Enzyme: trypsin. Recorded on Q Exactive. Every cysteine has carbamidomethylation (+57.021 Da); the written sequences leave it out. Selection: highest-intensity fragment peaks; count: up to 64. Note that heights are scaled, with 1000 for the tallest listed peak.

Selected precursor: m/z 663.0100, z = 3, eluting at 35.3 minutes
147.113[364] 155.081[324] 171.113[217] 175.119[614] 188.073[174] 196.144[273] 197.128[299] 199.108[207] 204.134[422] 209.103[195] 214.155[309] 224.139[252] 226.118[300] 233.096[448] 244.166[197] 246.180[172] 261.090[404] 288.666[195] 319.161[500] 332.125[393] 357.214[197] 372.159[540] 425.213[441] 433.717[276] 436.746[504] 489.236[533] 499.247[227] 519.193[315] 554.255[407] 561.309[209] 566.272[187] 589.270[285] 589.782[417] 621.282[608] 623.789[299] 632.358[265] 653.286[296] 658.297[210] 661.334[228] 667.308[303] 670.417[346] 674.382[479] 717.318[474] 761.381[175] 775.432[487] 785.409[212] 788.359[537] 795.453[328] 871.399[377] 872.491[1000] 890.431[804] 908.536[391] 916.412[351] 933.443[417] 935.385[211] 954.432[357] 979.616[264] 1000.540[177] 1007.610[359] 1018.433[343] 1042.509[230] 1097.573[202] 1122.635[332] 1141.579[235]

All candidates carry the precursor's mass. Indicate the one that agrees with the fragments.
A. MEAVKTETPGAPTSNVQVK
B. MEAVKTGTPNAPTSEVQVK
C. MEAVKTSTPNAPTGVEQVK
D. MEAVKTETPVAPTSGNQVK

The peptide is MEAVKTETPGAPTSNVQVK (A).

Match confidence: very high, 99%
Peak annotations:
y1: 147.113
y2: 246.180
y6: 674.382
y7: 775.432
y8: 872.491
y8++: 436.746
y10: 1000.540
y11: 1097.573
b2: 261.090
b3: 332.125
b8: 890.431
y3-NH3: 357.214
a2: 233.096
PGA internal: 226.118
PTSNV internal: 499.247